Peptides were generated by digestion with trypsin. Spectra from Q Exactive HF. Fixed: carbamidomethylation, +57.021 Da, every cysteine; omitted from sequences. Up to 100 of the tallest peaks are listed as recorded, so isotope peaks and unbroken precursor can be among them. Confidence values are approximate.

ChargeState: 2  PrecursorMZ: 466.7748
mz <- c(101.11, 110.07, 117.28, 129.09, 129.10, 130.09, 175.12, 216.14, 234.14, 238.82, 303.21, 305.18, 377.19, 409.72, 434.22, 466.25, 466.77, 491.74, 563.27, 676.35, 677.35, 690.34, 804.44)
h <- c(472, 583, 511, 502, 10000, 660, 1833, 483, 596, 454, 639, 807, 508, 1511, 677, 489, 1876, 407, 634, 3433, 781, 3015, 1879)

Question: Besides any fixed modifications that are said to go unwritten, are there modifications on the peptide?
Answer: No modifications to list.

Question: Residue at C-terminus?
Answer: Lysine, K.

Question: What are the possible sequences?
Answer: KKIEEASK - secure

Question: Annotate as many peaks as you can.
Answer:
a1	101.11
y1-H2O	129.10
y1-NH3	130.09
y2-H2O	216.14
y2	234.14
y3	305.18
y4	434.22
p^2	466.77
y5	563.27
y6	676.35
y6 isotope	677.35
y7	804.44

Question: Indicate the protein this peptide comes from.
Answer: Disabled homolog 2 (DAB2, P98082), residues 180 to 187.

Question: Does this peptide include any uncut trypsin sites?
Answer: No cut occurred after K1 and K2, so the count is 2.

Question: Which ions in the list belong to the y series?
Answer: y2, y3, y4, y5, y6 and y7.

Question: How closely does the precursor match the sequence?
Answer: The m/z calculates to 466.7742, so the error is +1.3 ppm.